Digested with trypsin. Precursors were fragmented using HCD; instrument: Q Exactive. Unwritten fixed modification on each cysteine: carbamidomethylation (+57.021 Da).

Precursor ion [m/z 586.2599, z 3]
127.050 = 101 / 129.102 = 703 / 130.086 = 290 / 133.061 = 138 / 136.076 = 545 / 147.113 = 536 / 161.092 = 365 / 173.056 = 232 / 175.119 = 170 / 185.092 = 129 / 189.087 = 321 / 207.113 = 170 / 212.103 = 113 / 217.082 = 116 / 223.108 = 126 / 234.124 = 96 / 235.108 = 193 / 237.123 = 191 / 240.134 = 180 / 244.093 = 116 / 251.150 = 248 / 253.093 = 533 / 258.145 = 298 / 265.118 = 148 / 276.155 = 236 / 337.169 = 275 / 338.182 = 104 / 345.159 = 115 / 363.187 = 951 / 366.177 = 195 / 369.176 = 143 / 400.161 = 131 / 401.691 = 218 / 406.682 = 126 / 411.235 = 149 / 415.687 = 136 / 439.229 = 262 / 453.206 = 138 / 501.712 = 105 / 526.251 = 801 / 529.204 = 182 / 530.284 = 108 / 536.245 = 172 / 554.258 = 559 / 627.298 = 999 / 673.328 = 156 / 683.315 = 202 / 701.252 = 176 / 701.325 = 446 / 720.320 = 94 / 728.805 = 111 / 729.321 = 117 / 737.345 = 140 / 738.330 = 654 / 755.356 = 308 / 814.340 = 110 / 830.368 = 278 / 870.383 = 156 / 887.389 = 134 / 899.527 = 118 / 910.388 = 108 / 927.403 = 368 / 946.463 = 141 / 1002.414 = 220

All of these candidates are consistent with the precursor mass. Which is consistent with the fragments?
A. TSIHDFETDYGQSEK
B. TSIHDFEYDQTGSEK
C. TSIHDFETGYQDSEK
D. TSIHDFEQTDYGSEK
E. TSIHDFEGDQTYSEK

E, TSIHDFEGDQTYSEK. For the b and y ions, the match counts are 10 for A, 10 for B, 10 for C, 10 for D and 17 for E.

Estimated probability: 99%
Fragment ions:
129.102,y1-H2O
130.086,y1-NH3
136.076,imm Y
147.113,y1
161.092,a2
173.056,internal GD
189.087,b2
217.082,internal SE
237.123,internal TY-CO
244.093,internal DQ
251.150,internal IH
253.093,internal HD
258.145,y2-H2O
265.118,internal TY
276.155,y2
338.182,internal SIH
363.187,y3
366.177,internal IHD
369.176,y6-H2O^2
400.161,internal HDF
406.682,b7-H2O^2
411.235,a4
415.687,b7^2
439.229,b4
453.206,internal SIHD
501.712,b9^2
526.251,y4
529.204,internal HDFE
536.245,b5-H2O
554.258,b5
627.298,y5
673.328,a6
683.315,b6-H2O
701.325,b6
737.345,y6-H2O
738.330,y6-NH3
755.356,y6
830.368,b7
870.383,y7
887.389,b8
927.403,y8
1002.414,b9